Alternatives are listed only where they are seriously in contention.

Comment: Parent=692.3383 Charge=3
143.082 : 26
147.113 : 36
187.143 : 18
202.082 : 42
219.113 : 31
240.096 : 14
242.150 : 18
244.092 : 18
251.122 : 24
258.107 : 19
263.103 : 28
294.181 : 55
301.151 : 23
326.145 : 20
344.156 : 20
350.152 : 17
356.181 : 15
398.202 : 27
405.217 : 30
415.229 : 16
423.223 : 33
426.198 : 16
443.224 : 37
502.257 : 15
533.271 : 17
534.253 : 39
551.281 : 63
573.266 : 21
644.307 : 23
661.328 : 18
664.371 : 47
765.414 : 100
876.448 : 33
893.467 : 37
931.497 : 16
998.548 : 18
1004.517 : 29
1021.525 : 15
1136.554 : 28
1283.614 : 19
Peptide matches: {"AASNVFAMFDQQTIQEFK": "99%"}
Mods: none | Elemental formula: C93H139N23O29S | Theoretical neutral mass: 2073.9830 Da | Precursor error: +4.9 ppm | Matched intensity: 87% | Order not shown by the fragments: S3-N4, F6-A7
Interpreted peaks: b2 143.082; y1 147.113; SN internal 202.082; FA internal 219.113; QE-H2O internal 240.096; IQ internal 242.150; DQ internal 244.092; QE internal 258.107; FD internal 263.103; y2 294.181; SNV internal 301.151; b4-H2O 326.145; b4 344.156; FAM internal 350.152; y3-H2O 405.217; a5 415.229; y3 423.223; b5-NH3 426.198; b5 443.224; y8-H2O++ 502.257; y4-H2O 533.271; y4-NH3 534.253; y4 551.281; b6-NH3 573.266; b7-NH3 644.307; b7 661.328; y5 664.371; y6 765.414; y7-NH3 876.448; y7 893.467; y8 1021.525; y9 1136.554; y10 1283.614

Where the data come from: Digestion of the proteins employed trypsin. Instrument: Q Exactive HF-X (fragmentation by HCD).